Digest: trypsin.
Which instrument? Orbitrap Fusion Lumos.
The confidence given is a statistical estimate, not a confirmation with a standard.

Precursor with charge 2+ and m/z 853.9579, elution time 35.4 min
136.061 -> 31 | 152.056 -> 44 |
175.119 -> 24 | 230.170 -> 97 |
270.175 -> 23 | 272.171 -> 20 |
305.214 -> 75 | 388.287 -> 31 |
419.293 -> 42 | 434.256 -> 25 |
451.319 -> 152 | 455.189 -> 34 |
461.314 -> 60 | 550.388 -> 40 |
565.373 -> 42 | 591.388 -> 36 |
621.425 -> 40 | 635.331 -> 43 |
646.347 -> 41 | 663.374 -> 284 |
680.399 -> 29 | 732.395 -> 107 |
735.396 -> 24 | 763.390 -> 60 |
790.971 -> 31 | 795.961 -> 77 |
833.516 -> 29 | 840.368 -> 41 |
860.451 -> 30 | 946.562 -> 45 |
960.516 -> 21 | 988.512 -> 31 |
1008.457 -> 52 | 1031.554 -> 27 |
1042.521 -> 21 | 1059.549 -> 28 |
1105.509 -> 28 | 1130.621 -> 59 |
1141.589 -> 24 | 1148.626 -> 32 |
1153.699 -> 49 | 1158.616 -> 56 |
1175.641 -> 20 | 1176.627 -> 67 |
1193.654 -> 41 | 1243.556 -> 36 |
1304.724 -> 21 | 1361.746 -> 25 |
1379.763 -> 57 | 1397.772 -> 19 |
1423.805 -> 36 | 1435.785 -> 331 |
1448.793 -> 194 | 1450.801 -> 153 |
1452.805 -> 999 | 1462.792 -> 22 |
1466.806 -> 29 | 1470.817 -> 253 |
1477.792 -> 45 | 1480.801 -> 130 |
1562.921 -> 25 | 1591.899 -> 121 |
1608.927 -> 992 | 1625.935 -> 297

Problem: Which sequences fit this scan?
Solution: (+304.21)-RSDS(+79.97)QQAVK(+304.21)
How sure: high, 99%
Competing matches: none in contention

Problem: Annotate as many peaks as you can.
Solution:
305.21: whole tag
451.32: y1+
461.31: b1+
550.39: y2+
621.43: y3+
646.35: b3-NH3+
663.37: b3+
732.40: b4-H3PO4+
860.45: b5-H3PO4+
946.56: y6-H3PO4+
988.51: b6-H3PO4+
1059.55: b7-H3PO4+
1148.63: y8-H3PO4+
1158.62: b8-H3PO4+